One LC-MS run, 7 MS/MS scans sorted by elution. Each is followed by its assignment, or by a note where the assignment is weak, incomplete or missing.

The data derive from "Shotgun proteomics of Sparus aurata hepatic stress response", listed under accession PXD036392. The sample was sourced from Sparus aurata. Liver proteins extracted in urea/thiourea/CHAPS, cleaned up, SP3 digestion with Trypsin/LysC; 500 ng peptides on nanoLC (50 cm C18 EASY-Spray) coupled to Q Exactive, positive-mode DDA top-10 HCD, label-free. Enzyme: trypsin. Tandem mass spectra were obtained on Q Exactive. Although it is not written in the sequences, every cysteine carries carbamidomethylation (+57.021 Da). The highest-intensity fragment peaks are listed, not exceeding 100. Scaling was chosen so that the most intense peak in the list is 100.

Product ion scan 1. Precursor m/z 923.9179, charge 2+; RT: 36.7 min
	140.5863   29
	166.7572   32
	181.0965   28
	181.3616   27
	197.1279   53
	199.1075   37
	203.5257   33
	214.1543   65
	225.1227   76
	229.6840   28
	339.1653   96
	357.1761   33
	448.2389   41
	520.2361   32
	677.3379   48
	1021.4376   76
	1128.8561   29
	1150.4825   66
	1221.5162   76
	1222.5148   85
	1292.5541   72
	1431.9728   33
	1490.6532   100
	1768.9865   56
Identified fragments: -
Suggested sequence: unidentified

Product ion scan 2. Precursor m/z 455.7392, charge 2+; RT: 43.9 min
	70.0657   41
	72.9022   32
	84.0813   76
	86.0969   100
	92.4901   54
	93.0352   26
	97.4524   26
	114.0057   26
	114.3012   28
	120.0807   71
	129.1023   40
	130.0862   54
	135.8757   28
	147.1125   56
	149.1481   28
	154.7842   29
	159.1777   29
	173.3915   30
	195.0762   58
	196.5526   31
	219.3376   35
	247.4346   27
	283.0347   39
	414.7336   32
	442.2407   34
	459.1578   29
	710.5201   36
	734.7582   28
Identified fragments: -
Suggested sequence: unknown

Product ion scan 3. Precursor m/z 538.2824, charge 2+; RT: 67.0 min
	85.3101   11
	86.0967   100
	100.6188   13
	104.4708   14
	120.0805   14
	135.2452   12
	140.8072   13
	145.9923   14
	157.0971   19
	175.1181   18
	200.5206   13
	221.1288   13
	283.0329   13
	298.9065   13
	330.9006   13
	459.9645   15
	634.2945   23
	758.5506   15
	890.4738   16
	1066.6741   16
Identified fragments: -
Suggested sequence: no reliable match

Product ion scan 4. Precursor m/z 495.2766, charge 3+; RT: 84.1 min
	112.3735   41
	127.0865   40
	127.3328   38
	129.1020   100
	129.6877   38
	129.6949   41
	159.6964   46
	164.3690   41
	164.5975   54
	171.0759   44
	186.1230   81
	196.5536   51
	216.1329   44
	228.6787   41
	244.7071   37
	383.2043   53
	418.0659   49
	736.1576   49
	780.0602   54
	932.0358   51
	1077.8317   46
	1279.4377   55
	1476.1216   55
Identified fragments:
129.1020  y1-H2O
216.1329  b2
383.2043  y7^2+
Suggested sequence: SKDLKFLTGFEAK
Match confidence: toss-up

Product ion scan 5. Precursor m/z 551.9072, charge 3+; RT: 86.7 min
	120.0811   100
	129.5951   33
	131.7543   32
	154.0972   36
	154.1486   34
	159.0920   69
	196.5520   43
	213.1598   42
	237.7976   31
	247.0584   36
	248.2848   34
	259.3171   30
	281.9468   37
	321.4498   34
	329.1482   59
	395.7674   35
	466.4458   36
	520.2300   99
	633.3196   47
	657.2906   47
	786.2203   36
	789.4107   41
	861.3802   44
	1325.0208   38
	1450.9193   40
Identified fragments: -
Suggested sequence: no confident match

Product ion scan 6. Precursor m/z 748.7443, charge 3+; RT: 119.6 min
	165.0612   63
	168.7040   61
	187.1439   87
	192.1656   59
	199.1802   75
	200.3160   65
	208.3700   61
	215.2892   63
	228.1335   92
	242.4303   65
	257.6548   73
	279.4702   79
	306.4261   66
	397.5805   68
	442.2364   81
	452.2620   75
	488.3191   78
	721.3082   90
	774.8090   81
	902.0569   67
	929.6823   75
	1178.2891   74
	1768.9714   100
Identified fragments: -
Suggested sequence: unknown

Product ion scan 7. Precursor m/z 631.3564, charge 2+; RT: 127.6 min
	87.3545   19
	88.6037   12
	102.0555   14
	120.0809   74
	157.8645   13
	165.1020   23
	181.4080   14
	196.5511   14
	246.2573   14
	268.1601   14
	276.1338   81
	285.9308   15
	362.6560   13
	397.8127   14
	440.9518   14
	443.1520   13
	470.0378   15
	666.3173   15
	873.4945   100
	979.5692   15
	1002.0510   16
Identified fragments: -
Suggested sequence: not identified